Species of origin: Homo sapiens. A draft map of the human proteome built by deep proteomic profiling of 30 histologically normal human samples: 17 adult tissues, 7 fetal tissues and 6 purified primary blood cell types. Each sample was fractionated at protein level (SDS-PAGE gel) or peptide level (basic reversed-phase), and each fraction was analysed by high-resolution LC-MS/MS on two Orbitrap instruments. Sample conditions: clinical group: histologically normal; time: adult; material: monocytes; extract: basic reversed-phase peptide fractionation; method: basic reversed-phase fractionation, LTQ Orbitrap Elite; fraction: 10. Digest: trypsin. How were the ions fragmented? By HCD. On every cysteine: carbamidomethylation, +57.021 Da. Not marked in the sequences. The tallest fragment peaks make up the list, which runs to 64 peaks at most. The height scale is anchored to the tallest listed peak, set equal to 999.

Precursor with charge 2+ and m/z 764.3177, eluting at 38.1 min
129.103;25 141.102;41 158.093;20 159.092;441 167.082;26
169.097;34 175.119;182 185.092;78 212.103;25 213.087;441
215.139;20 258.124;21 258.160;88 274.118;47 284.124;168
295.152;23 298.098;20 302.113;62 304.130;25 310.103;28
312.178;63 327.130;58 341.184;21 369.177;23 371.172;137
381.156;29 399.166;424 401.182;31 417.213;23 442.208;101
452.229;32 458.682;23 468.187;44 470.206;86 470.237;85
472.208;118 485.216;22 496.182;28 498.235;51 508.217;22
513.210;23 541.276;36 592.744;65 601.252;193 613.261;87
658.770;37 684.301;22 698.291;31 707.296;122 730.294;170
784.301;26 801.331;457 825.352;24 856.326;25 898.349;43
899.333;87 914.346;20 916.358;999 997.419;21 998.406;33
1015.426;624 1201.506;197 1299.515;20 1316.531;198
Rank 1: [Carbamyl]-APDWVDAEECHR [99%]
Modifications: carbamylation on the N-terminus
Formula: C63H90N20O23S
Theoretical neutral mass: 1526.6208 Da
Precursor error: +0.0 ppm
Source protein: Hepatocyte growth factor-regulated tyrosine kinase substrate (HGS, O14964)
Residues: 157-168
Protein's organism: Homo sapiens
Marked peaks:
129.103;25(?) 141.102;41(?) 158.093;20(y1-NH3) 159.092;441(immonium W) 167.082;26(?)
169.097;34(?) 175.119;182(y1) 185.092;78(internal-PD-CO) 212.103;25(b2) 213.087;441(internal-PD)
215.139;20(?) 258.124;21(?) 258.160;88(?) 274.118;47(internal-DW-CO) 284.124;168(?)
295.152;23(y2-NH3) 298.098;20(internal-CH) 302.113;62(internal-DW) 304.130;25(?) 310.103;28(?)
312.178;63(y2) 327.130;58(b3) 341.184;21(?) 369.177;23(?) 371.172;137(?)
381.156;29(?) 399.166;424(internal-PDW) 401.182;31(internal-DWV) 417.213;23(?) 442.208;101(?)
452.229;32(?) 458.682;23(y7 2+) 468.187;44(?) 470.206;86(?) 470.237;85(?)
472.208;118(y3) 485.216;22(a4) 496.182;28(?) 498.235;51(internal-PDWV) 508.217;22(y8 2+)
513.210;23(b4) 541.276;36(?) 592.744;65(y9-NH3 2+) 601.252;193(y4) 613.261;87(internal-PDWVD)
658.770;37(y10 2+) 684.301;22(internal-PDWVDA) 698.291;31(y11-H2O 2+) 707.296;122(y11 2+) 730.294;170(y5)
784.301;26(y6-NH3) 801.331;457(y6) 825.352;24(?) 856.326;25(?) 898.349;43(y7-H2O)
899.333;87(y7-NH3) 914.346;20(?) 916.358;999(y7) 997.419;21(y8-H2O) 998.406;33(y8-NH3)
1015.426;624(y8) 1201.506;197(y9) 1299.515;20(y10-NH3) 1316.531;198(y10)